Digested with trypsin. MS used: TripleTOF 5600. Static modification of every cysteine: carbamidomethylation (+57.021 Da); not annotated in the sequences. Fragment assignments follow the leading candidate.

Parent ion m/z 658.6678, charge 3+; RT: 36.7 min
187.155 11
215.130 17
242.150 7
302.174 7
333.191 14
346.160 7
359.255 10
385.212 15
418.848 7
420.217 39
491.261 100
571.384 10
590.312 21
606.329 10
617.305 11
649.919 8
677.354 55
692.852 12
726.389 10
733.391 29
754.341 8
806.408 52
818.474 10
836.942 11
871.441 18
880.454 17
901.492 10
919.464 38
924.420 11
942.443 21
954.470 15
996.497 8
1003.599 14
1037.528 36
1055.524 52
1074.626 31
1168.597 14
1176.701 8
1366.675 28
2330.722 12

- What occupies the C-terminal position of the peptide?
  Arginine [R].

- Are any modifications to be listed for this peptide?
  Negative.

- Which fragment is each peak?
  b3 = 302.174 | y3 = 333.191 | y4 = 420.217 | y5 = 491.261 | y6 = 590.312 | y7 = 677.354 | y8 = 806.408 | y16++ = 836.942 | y17-H2O++ = 871.441 | y17++ = 880.454 | y9-H2O = 901.492 | y9 = 919.464 | b9-H2O = 924.420 | b9 = 942.443 | b10-H2O = 1037.528 | b10 = 1055.524 | b11 = 1168.597 | b13-H2O = 1366.675

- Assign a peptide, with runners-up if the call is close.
  TISPLDEEGILESVASTGR
Est. probability: 99%